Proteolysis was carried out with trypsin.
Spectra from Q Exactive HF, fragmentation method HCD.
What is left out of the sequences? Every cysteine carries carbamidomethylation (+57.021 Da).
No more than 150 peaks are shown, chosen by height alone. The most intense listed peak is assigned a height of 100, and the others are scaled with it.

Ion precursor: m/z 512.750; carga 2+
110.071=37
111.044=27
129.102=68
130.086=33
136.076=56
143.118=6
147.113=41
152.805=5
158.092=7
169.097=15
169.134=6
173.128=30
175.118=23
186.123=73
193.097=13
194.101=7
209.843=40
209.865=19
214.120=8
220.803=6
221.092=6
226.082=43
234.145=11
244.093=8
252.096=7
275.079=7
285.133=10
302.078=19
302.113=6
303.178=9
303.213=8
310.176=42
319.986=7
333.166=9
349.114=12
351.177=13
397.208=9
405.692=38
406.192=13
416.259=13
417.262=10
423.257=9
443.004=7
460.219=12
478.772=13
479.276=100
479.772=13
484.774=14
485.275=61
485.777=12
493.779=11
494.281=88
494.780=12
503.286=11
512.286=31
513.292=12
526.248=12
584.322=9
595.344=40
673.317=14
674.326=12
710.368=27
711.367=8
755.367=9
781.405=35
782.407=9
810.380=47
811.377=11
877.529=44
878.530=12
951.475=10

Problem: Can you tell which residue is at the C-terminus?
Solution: K (lysine).

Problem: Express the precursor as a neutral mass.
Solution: First m/z − 1.00728, then × 2: 1023.485 Da.

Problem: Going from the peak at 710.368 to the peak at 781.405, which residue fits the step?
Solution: The distance between the peaks is 71.037, which fits the residue mass of alanine (A), 71.037.

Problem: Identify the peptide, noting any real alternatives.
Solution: ENADTALYK (0.99)

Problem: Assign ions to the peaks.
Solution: 129.102 -> y1-H2O+; 130.086 -> y1-NH3+; 136.076 -> Imm-Y; 147.113 -> y1+; 226.082 -> b2-H2O+; 244.093 -> b2+; 310.176 -> y2+; 423.257 -> y3+; 595.344 -> y5+; 710.368 -> y6+; 711.367 -> y6+ 13C; 781.405 -> y7+; 782.407 -> y7+ 13C

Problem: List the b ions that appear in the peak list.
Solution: b2.